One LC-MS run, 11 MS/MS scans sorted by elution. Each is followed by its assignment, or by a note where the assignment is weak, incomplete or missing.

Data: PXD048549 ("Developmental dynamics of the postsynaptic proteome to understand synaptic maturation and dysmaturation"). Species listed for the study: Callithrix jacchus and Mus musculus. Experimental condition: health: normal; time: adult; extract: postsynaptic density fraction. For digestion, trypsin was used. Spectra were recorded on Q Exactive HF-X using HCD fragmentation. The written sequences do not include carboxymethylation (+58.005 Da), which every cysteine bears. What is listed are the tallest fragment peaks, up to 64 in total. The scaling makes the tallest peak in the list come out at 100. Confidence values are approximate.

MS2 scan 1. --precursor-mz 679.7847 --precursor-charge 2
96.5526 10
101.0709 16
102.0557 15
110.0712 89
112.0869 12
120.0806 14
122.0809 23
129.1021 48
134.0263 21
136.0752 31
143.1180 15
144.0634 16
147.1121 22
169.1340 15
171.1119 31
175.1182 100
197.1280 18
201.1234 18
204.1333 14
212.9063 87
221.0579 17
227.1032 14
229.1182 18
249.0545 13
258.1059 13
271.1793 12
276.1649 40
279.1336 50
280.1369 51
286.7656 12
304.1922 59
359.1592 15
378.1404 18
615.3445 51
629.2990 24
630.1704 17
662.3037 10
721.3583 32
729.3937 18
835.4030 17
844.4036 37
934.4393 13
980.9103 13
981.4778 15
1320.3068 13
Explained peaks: E immonium 102.06, H immonium 110.07, R-NH3 immonium 112.09, y1+ 175.12, a2+ 249.05, y2+ 276.16, y5+ 615.34, b5+ 630.17, y6+ 729.39, y7+ 844.40, y8+ 981.48
Rank 1: DCTHDNPLETR
Conf.: 99%
Not ruled out: none close
Molecular formula: C53H83N17O23S

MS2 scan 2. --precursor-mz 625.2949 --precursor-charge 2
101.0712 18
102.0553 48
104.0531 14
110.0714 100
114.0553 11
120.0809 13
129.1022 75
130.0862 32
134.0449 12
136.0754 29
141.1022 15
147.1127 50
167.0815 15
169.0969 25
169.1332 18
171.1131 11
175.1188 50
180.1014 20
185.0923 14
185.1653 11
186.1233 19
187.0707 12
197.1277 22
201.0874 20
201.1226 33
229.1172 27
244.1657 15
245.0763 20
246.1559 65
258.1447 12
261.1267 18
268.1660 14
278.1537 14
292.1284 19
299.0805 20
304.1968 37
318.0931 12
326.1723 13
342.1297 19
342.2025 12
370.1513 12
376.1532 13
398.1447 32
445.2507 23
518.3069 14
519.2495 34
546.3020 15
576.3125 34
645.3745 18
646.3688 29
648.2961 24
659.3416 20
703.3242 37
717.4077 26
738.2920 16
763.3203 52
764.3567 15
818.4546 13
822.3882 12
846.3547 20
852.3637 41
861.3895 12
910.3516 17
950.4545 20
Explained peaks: Q immonium 101.07, E immonium 102.06, F immonium 120.08, a2+ 141.10, b2+ 169.10, y1+ 175.12, b3+ 268.17, y6-NH3+ 738.29, y7+ 852.36, b9-NH3+ 910.35
Rank 1: APVEPQGCSFR isolated at M+1
Conf.: 30%
Not ruled out: none close

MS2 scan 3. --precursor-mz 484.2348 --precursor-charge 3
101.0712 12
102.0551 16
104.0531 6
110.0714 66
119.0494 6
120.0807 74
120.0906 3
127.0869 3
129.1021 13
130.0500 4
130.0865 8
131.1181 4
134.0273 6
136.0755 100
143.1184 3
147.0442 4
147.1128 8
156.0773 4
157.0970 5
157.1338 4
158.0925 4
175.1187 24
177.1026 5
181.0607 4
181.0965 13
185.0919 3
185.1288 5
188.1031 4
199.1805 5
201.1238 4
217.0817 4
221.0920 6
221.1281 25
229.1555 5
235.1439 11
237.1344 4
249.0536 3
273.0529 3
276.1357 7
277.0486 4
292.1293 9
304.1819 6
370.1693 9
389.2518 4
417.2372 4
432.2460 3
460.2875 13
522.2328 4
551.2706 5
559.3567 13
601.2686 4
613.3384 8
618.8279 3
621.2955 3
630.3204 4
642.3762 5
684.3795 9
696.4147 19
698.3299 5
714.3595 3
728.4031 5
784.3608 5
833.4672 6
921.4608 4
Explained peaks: H immonium 110.07, F immonium 120.08, y1-H2O+ 129.10, y1-NH3+ 130.09, y1+ 147.11, a2+ 221.13, y5+ 601.27, y6+ 714.36
Rank 1: TFNTSNALGHVCK isolated at M+1
Conf.: 40%
Not ruled out: none close

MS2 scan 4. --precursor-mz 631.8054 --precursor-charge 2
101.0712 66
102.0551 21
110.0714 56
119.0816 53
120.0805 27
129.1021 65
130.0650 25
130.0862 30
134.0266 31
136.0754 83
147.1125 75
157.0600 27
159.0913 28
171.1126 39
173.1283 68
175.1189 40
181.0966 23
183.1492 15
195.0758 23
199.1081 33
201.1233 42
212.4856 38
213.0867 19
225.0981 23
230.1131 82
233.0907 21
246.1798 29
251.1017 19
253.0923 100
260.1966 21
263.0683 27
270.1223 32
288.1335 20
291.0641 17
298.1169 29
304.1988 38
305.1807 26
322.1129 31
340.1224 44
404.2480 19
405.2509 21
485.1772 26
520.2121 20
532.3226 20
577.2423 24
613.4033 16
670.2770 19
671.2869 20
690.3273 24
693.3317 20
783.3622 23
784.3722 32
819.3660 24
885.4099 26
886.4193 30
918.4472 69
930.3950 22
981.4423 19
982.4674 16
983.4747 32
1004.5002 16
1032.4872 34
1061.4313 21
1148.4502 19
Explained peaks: Q immonium 101.07, F immonium 120.08, y1+ 175.12, b2-NH3+ 213.09, b2+ 230.11, y4+ 532.32, y5+ 693.33, y7+ 918.45, y8+ 1032.49
Rank 1: TQNPQCPIFR isolated at M+1
Conf.: 85%
Not ruled out: none close
Molecular formula: C54H84N16O17S

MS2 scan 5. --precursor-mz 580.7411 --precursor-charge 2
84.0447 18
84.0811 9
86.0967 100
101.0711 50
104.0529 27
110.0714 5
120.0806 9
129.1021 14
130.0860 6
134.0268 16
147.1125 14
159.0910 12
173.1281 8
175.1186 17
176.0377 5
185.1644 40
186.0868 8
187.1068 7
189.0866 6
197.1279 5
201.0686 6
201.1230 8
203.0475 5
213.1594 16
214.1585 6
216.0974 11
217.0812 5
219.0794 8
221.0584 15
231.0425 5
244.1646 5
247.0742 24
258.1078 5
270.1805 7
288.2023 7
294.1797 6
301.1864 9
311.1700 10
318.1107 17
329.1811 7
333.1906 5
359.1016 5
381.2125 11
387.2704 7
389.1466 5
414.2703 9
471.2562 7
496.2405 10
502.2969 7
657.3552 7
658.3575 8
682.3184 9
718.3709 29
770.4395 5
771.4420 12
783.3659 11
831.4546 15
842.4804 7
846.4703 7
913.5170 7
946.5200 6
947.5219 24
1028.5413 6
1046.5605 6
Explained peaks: Q-NH3 immonium 84.04, K-NH3 immonium 84.08, Q immonium 101.07, F immonium 120.08, y1-H2O+ 129.10, y1-NH3+ 130.09, a1+ 134.03, y1+ 147.11, W immonium 159.09, a2+ 221.06, b2-H2O+ 231.04, y2+ 294.18, b3-H2O+ 359.10, y3+ 381.21, y4+ 496.24, y5+ 682.32, y6+ 783.37
Rank 1: CSQTWDSFK isolated at M+1
Conf.: 98%
Not ruled out: none close
Molecular formula: C50H70N12O18S

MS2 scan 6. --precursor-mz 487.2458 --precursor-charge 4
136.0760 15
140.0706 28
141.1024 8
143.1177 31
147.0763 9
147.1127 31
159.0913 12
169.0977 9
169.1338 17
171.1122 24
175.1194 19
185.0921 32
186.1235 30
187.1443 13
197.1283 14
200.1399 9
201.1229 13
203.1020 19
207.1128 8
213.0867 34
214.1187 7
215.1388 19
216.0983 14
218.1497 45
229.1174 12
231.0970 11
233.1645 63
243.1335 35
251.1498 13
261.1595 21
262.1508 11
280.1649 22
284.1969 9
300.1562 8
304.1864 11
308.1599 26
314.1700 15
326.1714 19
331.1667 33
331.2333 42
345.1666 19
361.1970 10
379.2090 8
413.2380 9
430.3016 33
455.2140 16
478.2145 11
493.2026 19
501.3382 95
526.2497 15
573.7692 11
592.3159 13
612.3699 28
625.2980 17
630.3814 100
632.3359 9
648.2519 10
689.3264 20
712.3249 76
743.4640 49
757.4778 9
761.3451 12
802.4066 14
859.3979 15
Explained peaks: none made
Rank 1: unidentified

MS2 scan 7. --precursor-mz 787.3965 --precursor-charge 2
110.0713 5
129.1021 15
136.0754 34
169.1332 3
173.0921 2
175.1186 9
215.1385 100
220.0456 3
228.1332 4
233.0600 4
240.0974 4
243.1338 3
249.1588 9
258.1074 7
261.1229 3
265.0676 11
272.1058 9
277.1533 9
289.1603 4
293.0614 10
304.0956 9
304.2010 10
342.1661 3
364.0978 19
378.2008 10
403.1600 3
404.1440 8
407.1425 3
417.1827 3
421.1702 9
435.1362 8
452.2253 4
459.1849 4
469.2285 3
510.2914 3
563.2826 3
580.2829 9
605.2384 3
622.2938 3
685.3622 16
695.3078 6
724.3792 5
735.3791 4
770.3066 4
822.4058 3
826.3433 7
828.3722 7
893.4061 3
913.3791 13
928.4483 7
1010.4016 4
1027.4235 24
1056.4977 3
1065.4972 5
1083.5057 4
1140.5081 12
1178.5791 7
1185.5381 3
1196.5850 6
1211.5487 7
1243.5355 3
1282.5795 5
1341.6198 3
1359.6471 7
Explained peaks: H immonium 110.07, Y immonium 136.08, b2+ 173.09, y2+ 215.14, y3+ 378.20, b7+ 622.29, b8+ 735.38, b9+ 822.41, b12-H2O+ 1065.50, b12+ 1083.51, b13-H2O+ 1178.58, b13+ 1196.59, b14+ 1359.65
Rank 1: ATPSAGHLSSSSIYPV
Conf.: 90%
Not ruled out: none close
Molecular formula: C69H108N18O24

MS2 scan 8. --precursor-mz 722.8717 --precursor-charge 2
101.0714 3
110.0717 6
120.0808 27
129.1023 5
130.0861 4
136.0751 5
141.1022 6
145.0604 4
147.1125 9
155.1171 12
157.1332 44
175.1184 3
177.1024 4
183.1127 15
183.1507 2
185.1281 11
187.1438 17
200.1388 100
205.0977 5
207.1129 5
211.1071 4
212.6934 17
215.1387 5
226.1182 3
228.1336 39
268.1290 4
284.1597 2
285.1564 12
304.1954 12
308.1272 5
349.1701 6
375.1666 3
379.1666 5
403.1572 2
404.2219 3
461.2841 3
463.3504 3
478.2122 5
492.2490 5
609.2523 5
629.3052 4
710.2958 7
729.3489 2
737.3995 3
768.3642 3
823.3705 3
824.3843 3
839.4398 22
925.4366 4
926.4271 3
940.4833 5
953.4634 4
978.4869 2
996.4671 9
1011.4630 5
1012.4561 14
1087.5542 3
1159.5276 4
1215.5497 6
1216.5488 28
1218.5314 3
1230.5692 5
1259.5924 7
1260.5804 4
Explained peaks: H immonium 110.07, F immonium 120.08, y1-H2O+ 129.10, y1-NH3+ 130.09, y1+ 147.11, a2+ 157.13, b2+ 185.13, y2+ 308.13, y3+ 379.17, int(PLHI) 461.28, y4+ 492.25, y5+ 629.31, y7+ 839.44, y8+ 940.48, y9+ 1087.55, y11+ 1259.59
Rank 1: ALN[+0.9840]GFTPLHIACK isolated at M+1
Conf.: 90%
Not ruled out: none close
Molecular formula: C65H102N16O19S

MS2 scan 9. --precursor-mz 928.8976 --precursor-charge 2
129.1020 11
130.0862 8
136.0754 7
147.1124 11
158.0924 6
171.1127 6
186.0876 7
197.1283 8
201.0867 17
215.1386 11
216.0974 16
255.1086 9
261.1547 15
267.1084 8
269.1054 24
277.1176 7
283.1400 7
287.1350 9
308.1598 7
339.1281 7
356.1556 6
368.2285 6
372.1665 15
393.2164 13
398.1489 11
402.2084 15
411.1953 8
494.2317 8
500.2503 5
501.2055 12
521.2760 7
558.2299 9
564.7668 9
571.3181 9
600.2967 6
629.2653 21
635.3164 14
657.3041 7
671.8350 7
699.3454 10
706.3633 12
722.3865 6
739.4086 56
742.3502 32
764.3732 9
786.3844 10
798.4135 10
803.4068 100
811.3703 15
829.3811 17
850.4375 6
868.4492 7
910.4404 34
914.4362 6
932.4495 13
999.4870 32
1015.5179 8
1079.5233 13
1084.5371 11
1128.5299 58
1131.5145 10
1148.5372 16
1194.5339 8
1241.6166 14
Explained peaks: y1-H2O+ 129.10, y1-NH3+ 130.09, y1+ 147.11, y2+ 261.15, b2+ 269.11, b3+ 398.15, b8-H2O++ 494.23
Rank 1: MHESLM[+15.9949]LFDSICN[+0.9840]NK
Conf.: 30%
Not ruled out: none close

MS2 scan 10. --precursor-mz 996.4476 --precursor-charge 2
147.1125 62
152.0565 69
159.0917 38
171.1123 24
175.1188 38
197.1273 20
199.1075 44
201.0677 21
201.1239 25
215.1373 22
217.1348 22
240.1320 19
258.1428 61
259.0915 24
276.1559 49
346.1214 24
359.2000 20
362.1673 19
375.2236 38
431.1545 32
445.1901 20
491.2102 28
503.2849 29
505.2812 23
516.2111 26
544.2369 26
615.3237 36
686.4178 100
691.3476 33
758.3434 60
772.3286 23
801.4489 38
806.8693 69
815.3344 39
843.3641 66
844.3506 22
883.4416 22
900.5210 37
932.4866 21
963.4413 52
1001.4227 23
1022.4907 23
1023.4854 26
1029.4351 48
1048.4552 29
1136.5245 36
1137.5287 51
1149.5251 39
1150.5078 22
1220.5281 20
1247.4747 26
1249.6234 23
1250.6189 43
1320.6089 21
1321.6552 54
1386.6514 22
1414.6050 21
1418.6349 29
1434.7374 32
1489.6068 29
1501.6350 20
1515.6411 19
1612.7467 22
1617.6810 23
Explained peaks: y1+ 147.11, W immonium 159.09, y2-H2O+ 258.14, y2+ 276.16, y3+ 375.22, b4+ 431.15, y4+ 503.28, b5+ 544.24, b7+ 772.33, b8+ 843.36, y8+ 963.44, b9+ 1029.44, y9+ 1149.53, b11+ 1247.47, b13+ 1489.61, b14+ 1617.68
Rank 1: M[+15.9949]VS[-18.0106]DINNAWGCLEQVEK
Conf.: 70%
Not ruled out: M[+15.9949]VSD[-18.0106]INNAWGCLEQVEK (10%)
Too few site-determining ions to place the modification firmly.

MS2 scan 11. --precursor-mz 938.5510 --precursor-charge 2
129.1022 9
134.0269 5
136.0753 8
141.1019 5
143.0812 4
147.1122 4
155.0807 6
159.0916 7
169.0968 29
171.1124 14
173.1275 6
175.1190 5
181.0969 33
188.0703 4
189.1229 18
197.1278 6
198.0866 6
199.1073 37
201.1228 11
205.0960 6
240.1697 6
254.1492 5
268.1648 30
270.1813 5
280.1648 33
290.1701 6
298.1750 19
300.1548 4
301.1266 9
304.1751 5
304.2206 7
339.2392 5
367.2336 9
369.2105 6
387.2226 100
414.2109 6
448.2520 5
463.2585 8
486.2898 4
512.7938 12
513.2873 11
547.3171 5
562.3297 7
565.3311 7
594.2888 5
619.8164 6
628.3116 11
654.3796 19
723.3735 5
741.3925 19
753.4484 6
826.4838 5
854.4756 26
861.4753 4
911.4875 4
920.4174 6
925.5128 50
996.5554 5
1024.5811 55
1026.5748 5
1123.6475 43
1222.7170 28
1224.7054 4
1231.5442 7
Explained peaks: Y immonium 136.08, int(PA-CO) 141.10, int(PA) 169.10, y2-H2O+ 171.11, int(TV-CO) 173.13, int(PT-H2O) 181.10, y2+ 189.12, int(VP) 197.13, int(PT) 199.11, int(TV) 201.12, int(VPA) 268.16, int(AVV) 270.18, int(VPT-H2O) 280.16, y3+ 290.17, int(VPT) 298.18, b2+ 301.13, int(VVPA) 367.23, y4-H2O+ 369.21, y4+ 387.22, b3+ 414.21, y5+ 486.29, b9++ 512.79, b10++ 562.33, int(PAVPTV) 565.33, b5+ 628.31, y7+ 654.38, b6+ 741.39, y8+ 753.45, a7+ 826.48, b7+ 854.48, b8+ 925.51, b9+ 1024.58, b10+ 1123.65, b11+ 1222.72
Rank 1: HYIVDLLAVVVPAVPTVA
Conf.: 99%
Not ruled out: none close
Molecular formula: C90H146N20O23